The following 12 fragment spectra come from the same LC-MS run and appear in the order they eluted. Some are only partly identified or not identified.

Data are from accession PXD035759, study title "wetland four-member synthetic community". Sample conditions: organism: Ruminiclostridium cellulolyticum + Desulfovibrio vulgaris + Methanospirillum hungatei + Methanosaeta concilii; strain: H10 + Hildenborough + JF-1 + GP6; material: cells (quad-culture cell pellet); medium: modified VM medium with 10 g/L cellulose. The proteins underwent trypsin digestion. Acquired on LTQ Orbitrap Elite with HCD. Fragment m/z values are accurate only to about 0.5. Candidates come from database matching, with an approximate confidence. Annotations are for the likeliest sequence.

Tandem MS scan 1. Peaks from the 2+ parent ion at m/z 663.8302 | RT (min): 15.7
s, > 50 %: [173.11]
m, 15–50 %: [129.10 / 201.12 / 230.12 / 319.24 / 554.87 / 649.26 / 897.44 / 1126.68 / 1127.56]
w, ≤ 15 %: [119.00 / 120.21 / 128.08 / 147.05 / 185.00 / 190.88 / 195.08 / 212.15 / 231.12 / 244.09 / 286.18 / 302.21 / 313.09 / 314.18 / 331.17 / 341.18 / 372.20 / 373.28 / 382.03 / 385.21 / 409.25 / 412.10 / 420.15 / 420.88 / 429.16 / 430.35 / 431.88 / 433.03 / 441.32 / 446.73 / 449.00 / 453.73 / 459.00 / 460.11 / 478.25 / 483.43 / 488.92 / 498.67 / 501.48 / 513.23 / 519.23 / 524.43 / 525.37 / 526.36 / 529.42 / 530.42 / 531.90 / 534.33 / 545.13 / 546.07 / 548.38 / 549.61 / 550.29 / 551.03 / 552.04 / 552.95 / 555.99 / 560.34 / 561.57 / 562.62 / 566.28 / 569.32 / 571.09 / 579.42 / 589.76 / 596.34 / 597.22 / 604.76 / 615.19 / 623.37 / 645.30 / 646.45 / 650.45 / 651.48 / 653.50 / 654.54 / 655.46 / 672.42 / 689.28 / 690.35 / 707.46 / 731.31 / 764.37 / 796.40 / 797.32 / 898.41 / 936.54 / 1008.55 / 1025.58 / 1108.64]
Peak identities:
- 319.24: y3 +KGD
- 420.15: y4 +T
- 548.38: y5 +Q
- 649.26: y6 +T
- 796.40: y7 +F
- 897.44: y8 +T
- 1025.58: y9 +Q
- 1126.68: y10 +T
- 201.12: b2 +TV
- 430.35: b4 +TQ
- 1008.55: b9
- 554.87: y10-H2O++
- 173.11: a2
- 797.32: y7 iso1
- 898.41: y8 iso1
- 1127.56: y10 iso1
Interpretation: TVTQTFTQTKGD, probability 99%
Modifications: none
Residues the ladder does not order: T1-V2, K10-D12

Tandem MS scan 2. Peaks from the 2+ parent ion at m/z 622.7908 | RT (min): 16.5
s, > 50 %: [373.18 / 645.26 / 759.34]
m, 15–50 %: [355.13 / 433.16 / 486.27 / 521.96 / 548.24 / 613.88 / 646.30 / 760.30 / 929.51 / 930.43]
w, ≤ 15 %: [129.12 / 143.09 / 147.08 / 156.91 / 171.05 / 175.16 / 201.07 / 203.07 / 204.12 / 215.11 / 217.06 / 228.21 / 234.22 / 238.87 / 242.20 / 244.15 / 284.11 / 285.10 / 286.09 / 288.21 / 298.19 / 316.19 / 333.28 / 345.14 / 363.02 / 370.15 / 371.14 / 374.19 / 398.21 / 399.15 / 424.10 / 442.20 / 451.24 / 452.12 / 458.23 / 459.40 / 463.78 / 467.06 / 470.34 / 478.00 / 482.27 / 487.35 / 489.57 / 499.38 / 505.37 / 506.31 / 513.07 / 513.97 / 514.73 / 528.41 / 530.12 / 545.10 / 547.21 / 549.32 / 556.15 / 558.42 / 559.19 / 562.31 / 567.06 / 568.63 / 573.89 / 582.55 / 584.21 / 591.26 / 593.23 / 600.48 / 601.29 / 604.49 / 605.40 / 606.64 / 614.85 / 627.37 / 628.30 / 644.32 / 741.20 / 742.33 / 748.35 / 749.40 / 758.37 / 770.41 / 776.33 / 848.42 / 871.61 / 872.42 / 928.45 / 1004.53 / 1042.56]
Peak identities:
- 147.08: y1 +K
- 204.12: y2 +G
- 433.16: y4 +ND
- 548.24: y5 +N(deam)
- 645.26: y6 +P
- 759.34: y7 +N
- 872.42: y8 +I
- 929.51: y9 +G
- 1042.56: y10 +I
- 521.96: y10++
- 203.07: b2 +SD
- 316.19: b3 +I
- 373.18: b4 +G
- 486.27: b5 +I
- 129.12: y1-H2O
- 298.19: b3-H2O
- 355.13: b4-H2O
- 175.16: a2
- 288.21: a3
- 345.14: a4
- 458.23: a5
- 613.88: p-H2O++
- 374.19: b4 iso1
- 549.32: y5 iso1
- 646.30: y6 iso1
- 760.30: y7 iso1
- 930.43: y9 iso1
Interpretation: SDIGINPN(deam)NDGK, probability 75%; alternatively SDIGIN(deam)PNNDGK, probability 20%
The fragments leave the site open.

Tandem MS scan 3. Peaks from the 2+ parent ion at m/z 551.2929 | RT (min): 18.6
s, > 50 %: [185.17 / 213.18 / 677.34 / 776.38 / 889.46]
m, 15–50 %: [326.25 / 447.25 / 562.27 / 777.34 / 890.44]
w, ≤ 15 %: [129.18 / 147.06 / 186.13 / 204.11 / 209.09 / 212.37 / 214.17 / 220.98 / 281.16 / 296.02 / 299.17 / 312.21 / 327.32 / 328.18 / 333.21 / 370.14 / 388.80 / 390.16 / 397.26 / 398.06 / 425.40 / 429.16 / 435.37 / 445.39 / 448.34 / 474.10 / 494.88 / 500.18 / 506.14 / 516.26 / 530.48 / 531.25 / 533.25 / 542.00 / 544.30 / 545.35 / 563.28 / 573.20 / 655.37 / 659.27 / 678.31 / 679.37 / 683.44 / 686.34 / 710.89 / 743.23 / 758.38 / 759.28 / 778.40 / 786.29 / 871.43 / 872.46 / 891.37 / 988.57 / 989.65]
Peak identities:
- 147.06: y1 +K
- 204.11: y2 +G
- 447.25: y5 +GGE
- 562.27: y6 +N(deam)
- 677.34: y7 +D
- 776.38: y8 +V
- 889.46: y9 +I
- 445.39: y9++
- 988.57: y10 +V
- 494.88: y10++
- 213.18: b2 +IV
- 326.25: b3 +I
- 129.18: y1-H2O
- 544.30: y6-H2O
- 659.27: y7-H2O
- 871.43: y9-H2O
- 185.17: a2
- 448.34: y5 iso1
- 563.28: y6 iso1
- 678.31: y7 iso1
- 777.34: y8 iso1
- 890.44: y9 iso1
- 989.65: y10 iso1
Interpretation: IVIVDN(deam)GGEGK, probability 99%
Modifications: deamidation on N6
Residues the ladder does not order: G7-E9

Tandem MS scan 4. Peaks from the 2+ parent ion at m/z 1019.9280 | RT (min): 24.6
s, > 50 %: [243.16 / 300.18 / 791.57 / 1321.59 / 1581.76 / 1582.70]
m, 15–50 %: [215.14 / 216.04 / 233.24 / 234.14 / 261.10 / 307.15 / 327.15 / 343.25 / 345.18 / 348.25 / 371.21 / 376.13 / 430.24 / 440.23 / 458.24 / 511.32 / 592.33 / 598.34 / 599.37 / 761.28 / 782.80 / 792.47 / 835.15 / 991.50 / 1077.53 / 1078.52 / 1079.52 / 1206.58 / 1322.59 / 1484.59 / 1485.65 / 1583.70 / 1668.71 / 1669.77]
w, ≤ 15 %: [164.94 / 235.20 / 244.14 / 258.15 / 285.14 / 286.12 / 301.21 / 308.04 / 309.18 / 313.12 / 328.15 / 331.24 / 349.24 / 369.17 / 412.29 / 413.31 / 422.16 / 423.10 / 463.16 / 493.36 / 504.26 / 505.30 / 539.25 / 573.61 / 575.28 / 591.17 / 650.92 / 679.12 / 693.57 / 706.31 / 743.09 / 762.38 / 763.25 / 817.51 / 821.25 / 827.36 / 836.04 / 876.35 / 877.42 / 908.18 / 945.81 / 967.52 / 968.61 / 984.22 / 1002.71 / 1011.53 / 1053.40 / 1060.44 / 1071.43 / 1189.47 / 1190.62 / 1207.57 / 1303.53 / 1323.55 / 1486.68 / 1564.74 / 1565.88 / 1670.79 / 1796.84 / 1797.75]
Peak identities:
- 348.25: y3 +NSK
- 511.32: y4 +Y
- 598.34: y5 +S
- 761.28: y6 +Y
- 876.35: y7 +D
- 991.50: y8 +N(deam)
- 1078.52: y9 +S
- 1206.58: y10 +Q
- 1321.59: y11 +D
- 1484.59: y12 +Y
- 743.09: y12++
- 1581.76: y13 +P
- 791.57: y13++
- 1668.71: y14 +S
- 835.15: y14++
- 1796.84: y16 +GA
- 243.16: b2 +IE
- 300.18: b3 +G
- 371.21: b4 +A
- 458.24: b5 +S
- 331.24: y3-NH3
- 493.36: y4-H2O
- 1060.44: y9-H2O
- 1303.53: y11-H2O
- 440.23: b5-H2O
- 215.14: a2
- 343.25: a4
- 430.24: a5
- 762.38: y6 iso1
- 1079.52: y9 iso1
- 1207.57: y10 iso1
- 1322.59: y11 iso1
- 1485.65: y12 iso1
- 1582.70: y13 iso1
- 1669.77: y14 iso1
- 1797.75: y16 iso1
Interpretation: IEGASPYDQSN(deam)DYSYNSK, probability 85%; alternatively IEGASPYDQ(deam)SNDYSYNSK, probability 10%
The fragments leave the site open.
Modifications: deamidation on N11
Residues the ladder does not order: I1-E2, N16-K18

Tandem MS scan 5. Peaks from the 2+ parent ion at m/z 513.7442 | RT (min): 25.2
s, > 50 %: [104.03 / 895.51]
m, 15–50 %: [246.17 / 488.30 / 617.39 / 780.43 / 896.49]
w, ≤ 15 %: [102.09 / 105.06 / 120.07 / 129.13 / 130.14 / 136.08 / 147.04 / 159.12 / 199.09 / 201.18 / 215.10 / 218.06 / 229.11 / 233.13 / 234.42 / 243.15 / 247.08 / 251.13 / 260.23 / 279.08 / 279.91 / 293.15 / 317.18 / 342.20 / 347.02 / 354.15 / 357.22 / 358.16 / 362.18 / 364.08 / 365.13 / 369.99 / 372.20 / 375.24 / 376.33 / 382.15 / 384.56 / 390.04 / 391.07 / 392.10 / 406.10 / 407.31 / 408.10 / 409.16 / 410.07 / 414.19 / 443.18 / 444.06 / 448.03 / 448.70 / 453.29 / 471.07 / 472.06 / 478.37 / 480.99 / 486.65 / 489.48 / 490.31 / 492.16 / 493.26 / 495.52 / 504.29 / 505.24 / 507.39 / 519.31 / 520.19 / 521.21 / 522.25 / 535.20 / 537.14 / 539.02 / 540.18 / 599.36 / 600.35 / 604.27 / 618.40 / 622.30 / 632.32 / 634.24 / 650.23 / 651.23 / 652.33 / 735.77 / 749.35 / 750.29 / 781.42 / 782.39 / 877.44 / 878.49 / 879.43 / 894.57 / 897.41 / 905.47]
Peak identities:
- 147.04: y1 +K
- 246.17: y2 +V
- 375.24: y3 +E
- 488.30: y4 +I
- 617.39: y5 +E
- 780.43: y6 +Y
- 895.51: y7 +N(deam)
- 247.08: b2 +MN(deam)
- 410.07: b3 +Y
- 129.13: y1-H2O
- 357.22: y3-H2O
- 599.36: y5-H2O
- 877.44: y7-H2O
- 392.10: b3-H2O
- 521.21: b4-H2O
- 382.15: a3
- 136.08: Y immonium
- 376.33: y3 iso1
- 618.40: y5 iso1
- 896.49: y7 iso1
Interpretation: MN(deam)YEIEVK, probability 99%
Modifications: deamidation on N2
Residues the ladder does not order: none

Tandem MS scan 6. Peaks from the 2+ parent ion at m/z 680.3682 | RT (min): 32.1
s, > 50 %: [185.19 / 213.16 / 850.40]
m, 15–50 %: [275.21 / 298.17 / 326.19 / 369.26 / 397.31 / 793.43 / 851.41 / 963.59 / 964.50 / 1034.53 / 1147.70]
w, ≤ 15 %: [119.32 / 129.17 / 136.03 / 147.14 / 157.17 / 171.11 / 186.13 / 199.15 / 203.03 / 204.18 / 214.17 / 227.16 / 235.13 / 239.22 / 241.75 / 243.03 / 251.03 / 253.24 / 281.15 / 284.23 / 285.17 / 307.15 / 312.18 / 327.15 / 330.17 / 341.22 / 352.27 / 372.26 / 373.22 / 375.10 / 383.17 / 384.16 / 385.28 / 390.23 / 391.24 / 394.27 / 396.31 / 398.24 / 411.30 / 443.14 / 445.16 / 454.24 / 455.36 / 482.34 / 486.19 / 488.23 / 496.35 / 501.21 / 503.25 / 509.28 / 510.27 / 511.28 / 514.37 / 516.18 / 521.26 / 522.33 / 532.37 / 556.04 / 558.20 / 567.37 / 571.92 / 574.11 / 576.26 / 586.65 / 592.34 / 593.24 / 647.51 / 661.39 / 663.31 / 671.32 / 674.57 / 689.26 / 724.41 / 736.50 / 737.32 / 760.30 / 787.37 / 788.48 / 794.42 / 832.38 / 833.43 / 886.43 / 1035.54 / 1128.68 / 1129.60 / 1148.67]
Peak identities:
- 147.14: y1 +K
- 204.18: y2 +G
- 275.21: y3 +A
- 390.23: y4 +D
- 521.26: y5 +M
- 592.34: y6 +A
- 736.50: y8 +GS
- 793.43: y9 +G
- 850.40: y10 +G
- 963.59: y11 +I
- 1034.53: y12 +A
- 1147.70: y13 +I
- 213.16: b2 +VI
- 326.19: b3 +I
- 397.31: b4 +A
- 567.37: b6 +IG
- 129.17: y1-H2O
- 372.26: y4-H2O
- 373.22: y4-NH3
- 503.25: y5-H2O
- 661.39: y7-H2O
- 832.38: y10-H2O
- 185.19: a2
- 298.17: a3
- 1128.68: a13
- 391.24: y4 iso1
- 398.24: b4 iso1
- 522.33: y5 iso1
- 593.24: y6 iso1
- 737.32: y8 iso1
- 794.42: y9 iso1
- 851.41: y10 iso1
- 964.50: y11 iso1
- 1035.54: y12 iso1
- 1148.67: y13 iso1
Interpretation: VIIAIGGGSAMDAGK, probability 99%
Modifications: none
Residues the ladder does not order: V1-I2, G8-S9

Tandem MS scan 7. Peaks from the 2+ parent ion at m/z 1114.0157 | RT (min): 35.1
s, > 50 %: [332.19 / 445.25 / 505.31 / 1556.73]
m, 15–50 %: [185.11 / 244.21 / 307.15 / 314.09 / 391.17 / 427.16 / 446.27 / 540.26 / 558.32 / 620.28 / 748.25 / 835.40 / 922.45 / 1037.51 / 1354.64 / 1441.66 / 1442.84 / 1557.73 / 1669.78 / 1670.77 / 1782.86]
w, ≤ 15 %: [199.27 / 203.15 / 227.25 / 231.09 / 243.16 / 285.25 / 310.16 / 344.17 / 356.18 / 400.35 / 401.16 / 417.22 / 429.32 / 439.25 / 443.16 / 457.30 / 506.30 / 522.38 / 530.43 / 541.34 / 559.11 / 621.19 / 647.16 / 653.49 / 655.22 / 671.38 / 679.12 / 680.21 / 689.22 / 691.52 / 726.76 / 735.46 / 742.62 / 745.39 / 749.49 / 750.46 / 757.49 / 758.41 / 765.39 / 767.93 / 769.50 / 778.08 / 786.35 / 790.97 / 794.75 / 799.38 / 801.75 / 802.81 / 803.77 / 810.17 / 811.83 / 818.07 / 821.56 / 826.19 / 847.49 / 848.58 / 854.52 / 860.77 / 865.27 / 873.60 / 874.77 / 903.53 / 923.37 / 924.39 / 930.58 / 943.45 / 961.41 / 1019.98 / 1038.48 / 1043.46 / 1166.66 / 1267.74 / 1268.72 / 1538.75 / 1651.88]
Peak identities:
- 244.21: y2 +PK
- 391.17: y3 +F
- 505.31: y4 +N
- 620.28: y5 +N(deam)
- 691.52: y6 +A
- 748.25: y7 +G
- 835.40: y8 +S
- 922.45: y9 +S
- 1037.51: y10 +D
- 1166.66: y11 +E
- 1354.64: y13 +ST
- 1441.66: y14 +S
- 1556.73: y15 +D
- 1669.78: y16 +I
- 1782.86: y17 +I
- 203.15: b2 +TT
- 332.19: b3 +E
- 445.25: b4 +I
- 558.32: b5 +I
- 671.38: b6 +I
- 786.35: b7 +D
- 873.60: b8 +S
- 227.25: y2-NH3
- 185.11: b2-H2O
- 314.09: b3-H2O
- 427.16: b4-H2O
- 540.26: b5-H2O
- 653.49: b6-H2O
- 943.45: b9-NH3
- 1043.46: b10-H2O
- 417.22: a4
- 530.43: a5
- 446.27: b4 iso1
- 506.30: y4 iso1
- 621.19: y5 iso1
- 923.37: y9 iso1
- 1038.48: y10 iso1
- 1442.84: y14 iso1
- 1557.73: y15 iso1
- 1670.77: y16 iso1
Interpretation: TTEIIIDSSTEDSSGAN(deam)NFPK, probability 75%; alternatively TTEIIIDSSTEDSSGANN(deam)FPK, probability 25%
The fragments leave the site open.

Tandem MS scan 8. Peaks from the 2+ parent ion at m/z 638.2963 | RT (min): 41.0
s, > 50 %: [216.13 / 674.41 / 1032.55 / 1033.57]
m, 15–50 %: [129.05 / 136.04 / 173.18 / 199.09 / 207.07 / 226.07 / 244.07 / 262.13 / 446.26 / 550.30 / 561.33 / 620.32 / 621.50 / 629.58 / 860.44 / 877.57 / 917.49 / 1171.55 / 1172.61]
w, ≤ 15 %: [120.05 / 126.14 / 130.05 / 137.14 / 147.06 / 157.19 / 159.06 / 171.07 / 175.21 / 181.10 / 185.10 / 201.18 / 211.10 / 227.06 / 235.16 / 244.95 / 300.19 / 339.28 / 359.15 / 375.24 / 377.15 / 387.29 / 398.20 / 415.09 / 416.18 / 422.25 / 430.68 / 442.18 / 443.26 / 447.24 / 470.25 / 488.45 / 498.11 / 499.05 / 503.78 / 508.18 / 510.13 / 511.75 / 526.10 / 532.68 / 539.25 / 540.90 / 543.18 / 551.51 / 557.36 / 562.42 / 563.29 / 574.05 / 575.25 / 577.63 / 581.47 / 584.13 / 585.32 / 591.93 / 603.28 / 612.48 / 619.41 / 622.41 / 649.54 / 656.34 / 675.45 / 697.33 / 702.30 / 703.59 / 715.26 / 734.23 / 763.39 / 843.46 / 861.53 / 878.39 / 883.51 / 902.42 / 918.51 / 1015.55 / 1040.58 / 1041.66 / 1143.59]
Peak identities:
- 147.06: y1 +K
- 262.13: y2 +D
- 375.24: y3 +I
- 446.26: y4 +A
- 561.33: y5 +D
- 674.41: y6 +L
- 860.44: y7 +W
- 430.68: y7++
- 917.49: y8 +G
- 1032.55: y9 +N(deam)
- 244.07: b2 +NE
- 359.15: b3 +N(deam)
- 416.18: b4 +G
- 715.26: b6 +WL
- 129.05: y1-H2O
- 543.18: y5-H2O
- 656.34: y6-H2O
- 843.46: y7-NH3
- 1015.55: y9-NH3
- 1143.59: y10-H2O
- 226.07: b2-H2O
- 398.20: b4-H2O
- 584.13: b5-H2O
- 697.33: b6-H2O
- 216.13: a2
- 629.58: p-H2O++
- 159.06: W immonium
- 447.24: y4 iso1
- 562.42: y5 iso1
- 675.45: y6 iso1
- 861.53: y7 iso1
- 918.51: y8 iso1
- 1033.57: y9 iso1
Interpretation: NEN(deam)GWLDAIDK, probability 99%
Modifications: deamidation on N3
Residues the ladder does not order: N1-E2

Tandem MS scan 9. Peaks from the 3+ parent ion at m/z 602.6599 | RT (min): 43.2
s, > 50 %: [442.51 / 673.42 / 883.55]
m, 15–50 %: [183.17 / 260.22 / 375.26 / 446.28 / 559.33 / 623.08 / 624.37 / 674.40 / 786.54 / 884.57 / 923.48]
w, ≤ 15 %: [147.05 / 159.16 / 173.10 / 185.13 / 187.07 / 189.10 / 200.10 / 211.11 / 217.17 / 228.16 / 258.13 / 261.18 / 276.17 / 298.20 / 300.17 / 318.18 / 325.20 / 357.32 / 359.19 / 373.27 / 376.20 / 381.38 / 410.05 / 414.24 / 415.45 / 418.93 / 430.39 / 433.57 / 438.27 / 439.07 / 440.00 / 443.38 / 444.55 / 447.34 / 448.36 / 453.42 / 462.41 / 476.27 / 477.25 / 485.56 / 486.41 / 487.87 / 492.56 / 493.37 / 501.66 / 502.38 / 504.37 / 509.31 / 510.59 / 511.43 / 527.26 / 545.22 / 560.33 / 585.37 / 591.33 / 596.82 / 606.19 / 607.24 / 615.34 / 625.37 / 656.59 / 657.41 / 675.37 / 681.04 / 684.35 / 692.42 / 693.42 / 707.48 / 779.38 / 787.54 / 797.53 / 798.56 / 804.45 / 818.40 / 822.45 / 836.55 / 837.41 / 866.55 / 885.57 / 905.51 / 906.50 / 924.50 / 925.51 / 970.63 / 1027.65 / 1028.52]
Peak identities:
- 147.05: y1 +K
- 260.22: y2 +L
- 446.28: y4 +AD
- 559.33: y5 +L
- 673.42: y6 +N
- 786.54: y7 +I
- 883.55: y8 +P
- 442.51: y8++
- 970.63: y9 +S
- 1027.65: y10 +G
- 276.17: b2 +FK
- 476.27: b4 +VT
- 591.33: b5 +N(deam)
- 692.42: b6 +T
- 779.38: b7 +S
- 836.55: b8 +G
- 923.48: b9 +S
- 624.37: b12++ +PIN
- 453.42: b9-H2O++
- 375.26: y3 or b3
- 596.82: p-H2O+++
- 447.34: y4 iso1
- 560.33: y5 iso1
- 674.40: y6 iso1
- 693.42: b6 iso1
- 787.54: y7 iso1
- 837.41: b8 iso1
- 884.57: y8 iso1
- 924.50: b9 iso1
- 1028.52: y10 iso1
Interpretation: FKVTN(deam)TSGSPINLADLK, probability 75%

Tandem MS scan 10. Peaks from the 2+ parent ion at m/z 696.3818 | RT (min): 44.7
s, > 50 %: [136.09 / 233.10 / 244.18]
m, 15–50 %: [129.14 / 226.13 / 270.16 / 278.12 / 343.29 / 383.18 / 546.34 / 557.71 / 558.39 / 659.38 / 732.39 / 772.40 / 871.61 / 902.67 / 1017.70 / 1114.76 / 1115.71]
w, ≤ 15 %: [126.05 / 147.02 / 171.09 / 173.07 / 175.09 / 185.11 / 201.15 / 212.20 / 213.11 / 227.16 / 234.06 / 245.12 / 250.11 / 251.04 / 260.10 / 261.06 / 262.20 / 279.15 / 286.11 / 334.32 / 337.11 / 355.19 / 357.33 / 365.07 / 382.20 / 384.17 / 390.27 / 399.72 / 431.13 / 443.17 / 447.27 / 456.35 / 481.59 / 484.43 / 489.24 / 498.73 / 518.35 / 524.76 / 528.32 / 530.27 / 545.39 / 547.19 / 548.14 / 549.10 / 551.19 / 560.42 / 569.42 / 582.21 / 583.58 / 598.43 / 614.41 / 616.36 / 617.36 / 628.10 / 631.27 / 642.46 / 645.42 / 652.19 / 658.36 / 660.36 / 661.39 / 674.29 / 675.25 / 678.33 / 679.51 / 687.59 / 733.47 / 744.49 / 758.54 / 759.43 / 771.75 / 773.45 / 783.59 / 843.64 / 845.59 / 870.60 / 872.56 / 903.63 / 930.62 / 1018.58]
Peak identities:
- 147.02: y1 +K
- 244.18: y2 +P
- 343.29: y3 +V
- 456.35: y4 +I
- 569.42: y5 +I
- 732.39: y6 +Y
- 845.59: y7 +L
- 902.67: y8 +G
- 1017.70: y9 +N(deam)
- 1114.76: y10 +P
- 557.71: y10++
- 278.12: b2 +YN
- 660.36: b6
- 129.14: y1-H2O
- 226.13: y2-H2O
- 260.10: b2-H2O
- 261.06: b2-NH3
- 530.27: b5-NH3
- 250.11: a2
- 661.39: b6 iso1
- 733.47: y6 iso1
- 903.63: y8 iso1
- 1018.58: y9 iso1
- 1115.71: y10 iso1
Interpretation: YNPN(deam)GLYIIVPK, probability 95%
Modifications: deamidation on N4
Residues the ladder does not order: Y1-N2

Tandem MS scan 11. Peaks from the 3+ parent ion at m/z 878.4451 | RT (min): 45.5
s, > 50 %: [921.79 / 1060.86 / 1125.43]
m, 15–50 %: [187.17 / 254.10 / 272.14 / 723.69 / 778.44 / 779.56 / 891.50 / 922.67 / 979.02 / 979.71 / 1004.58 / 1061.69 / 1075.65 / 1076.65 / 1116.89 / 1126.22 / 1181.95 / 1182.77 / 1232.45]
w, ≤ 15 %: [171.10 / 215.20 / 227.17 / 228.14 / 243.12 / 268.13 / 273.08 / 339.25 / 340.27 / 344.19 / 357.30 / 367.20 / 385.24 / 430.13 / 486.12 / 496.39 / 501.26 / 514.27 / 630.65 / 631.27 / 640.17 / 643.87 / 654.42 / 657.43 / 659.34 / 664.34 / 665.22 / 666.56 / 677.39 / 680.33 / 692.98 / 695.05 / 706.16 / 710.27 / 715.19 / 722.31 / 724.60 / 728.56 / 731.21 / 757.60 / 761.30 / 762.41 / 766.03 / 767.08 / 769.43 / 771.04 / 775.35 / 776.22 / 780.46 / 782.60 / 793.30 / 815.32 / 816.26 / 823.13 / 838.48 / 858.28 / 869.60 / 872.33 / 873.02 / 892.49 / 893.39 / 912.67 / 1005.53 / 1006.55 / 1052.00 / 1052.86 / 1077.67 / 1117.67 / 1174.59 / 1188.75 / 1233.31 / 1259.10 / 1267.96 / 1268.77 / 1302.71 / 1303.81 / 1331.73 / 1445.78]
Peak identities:
- 501.26: y5
- 664.34: y6 +Y
- 778.44: y7 +N
- 891.50: y8 +L
- 1004.58: y9 +L
- 1075.65: y10 +A
- 1302.71: y12 +NI
- 873.02: y16++
- 921.79: y17++ +P
- 979.02: y18++ +D
- 1060.86: y19++ +Y
- 1125.43: y20++ +E
- 1181.95: y21++ +I
- 1232.45: y22++ +T
- 1267.96: y23++ +A
- 171.10: b2 +VA
- 272.14: b3 +T
- 385.24: b4 +I
- 514.27: b5 +E
- 677.39: b6 +Y
- 339.25: b6++
- 1331.73: b12
- 666.56: b12++
- 1445.78: b13 +N
- 723.69: b13++
- 367.20: b4-H2O
- 496.39: b5-H2O
- 665.22: y6 iso1
- 779.56: y7 iso1
- 892.49: y8 iso1
- 1005.53: y9 iso1
- 1076.65: y10 iso1
- 1303.81: y12 iso1
Interpretation: VATIEYDPNRTANIALLNYADGE(-h2o)K, probability 70%; alternatively VATIEYDPNRTANIALLNYAD(-h2o)GEK, probability 15%
The fragments leave the site open.

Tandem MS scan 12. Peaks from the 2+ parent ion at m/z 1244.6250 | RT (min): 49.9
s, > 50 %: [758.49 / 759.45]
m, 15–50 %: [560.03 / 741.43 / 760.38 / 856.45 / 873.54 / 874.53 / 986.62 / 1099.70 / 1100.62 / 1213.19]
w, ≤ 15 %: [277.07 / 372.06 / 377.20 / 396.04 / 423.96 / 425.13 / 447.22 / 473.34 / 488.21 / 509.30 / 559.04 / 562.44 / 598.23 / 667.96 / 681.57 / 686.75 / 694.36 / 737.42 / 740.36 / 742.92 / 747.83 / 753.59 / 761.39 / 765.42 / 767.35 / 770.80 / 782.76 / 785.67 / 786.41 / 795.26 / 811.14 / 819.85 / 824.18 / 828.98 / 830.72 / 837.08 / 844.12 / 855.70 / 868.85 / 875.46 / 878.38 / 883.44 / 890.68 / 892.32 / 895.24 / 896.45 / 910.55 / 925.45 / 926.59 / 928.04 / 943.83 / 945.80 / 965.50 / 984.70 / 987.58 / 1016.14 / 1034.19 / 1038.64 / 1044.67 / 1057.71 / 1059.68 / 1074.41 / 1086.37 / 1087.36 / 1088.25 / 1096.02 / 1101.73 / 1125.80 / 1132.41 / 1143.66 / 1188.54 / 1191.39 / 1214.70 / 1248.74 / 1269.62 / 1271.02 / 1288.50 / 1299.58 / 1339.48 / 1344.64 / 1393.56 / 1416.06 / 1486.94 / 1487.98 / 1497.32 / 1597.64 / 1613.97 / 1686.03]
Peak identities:
- 473.34: y4
- 758.49: y7 +PST
- 986.62: y9 +ID
- 1099.70: y10 +I
- 1613.97: y15
- 741.43: y7-NH3
- 509.30: b5-H2O
- 856.45: b8-NH3
- 1044.67: a10
- 873.54: y8 or b8
- 759.45: y7 iso1
- 987.58: y9 iso1
Interpretation: ISNPDM(ox)QAQAAMLIIDPSTGQIR picked at isotope +2, probability 45%; alternatively ISNPDMQAQAAM(ox)LIIDPSTGQIR picked at isotope +2, probability 40%
The fragments leave the site open.